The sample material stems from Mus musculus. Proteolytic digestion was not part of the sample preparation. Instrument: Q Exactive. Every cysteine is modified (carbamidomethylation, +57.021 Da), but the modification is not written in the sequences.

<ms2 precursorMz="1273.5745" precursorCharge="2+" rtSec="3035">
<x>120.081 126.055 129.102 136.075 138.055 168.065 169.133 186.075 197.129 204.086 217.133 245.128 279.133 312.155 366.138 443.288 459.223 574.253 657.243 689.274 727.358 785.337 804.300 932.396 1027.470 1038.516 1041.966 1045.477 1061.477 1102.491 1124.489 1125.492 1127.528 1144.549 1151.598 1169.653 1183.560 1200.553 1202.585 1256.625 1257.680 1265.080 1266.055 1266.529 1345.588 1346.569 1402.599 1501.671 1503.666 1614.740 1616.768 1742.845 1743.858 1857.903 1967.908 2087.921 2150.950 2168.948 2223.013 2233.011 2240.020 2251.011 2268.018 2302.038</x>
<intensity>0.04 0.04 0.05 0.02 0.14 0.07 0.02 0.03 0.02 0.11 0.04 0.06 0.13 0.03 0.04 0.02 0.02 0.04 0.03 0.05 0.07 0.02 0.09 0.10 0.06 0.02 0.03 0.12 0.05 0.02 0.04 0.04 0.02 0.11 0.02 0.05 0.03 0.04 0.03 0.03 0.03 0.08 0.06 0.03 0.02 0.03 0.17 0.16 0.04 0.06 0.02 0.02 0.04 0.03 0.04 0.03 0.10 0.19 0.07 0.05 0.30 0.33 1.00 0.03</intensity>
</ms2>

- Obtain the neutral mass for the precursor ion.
  Multiplying (m/z − 1.00728) by 2 gives a neutral mass of 2545.134 Da.

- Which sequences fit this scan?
  FPVDDDDKIVGGYTCRENSVPY 0.99

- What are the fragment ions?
  Imm-F: 120.08
Imm-Y: 136.08
int PV-CO: 169.13
int PV: 197.13
a2: 217.13
b2: 245.13
y2: 279.13
int PVD: 312.16
b4: 459.22
b5: 574.25
b6: 689.27
b7: 804.30
b8: 932.40
b9-H2O: 1027.47
b9: 1045.48
y9: 1125.49
b10-NH3: 1127.53
b10: 1144.55
b11-H2O: 1183.56
precursor-NH3 2+: 1265.08
y11: 1345.59
y12: 1402.60
y13: 1501.67
y14: 1614.74
y15: 1742.85
y16: 1857.90
y18: 2087.92
b19-H2O: 2150.95
b19: 2168.95
a20: 2240.02
b20-NH3: 2251.01
b20: 2268.02
y20: 2302.04

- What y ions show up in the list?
  y2, y9, y11, y12, y13, y14, y15, y16, y18 and y20.

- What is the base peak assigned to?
  The ion at m/z 2268.018 is b20, corresponding to the first 20 residues (FPVDDDDKIVGGYTCRENSV), charge 1+.

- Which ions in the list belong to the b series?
  b2, b4, b5, b6, b7, b8, b9, b10, b19 and b20.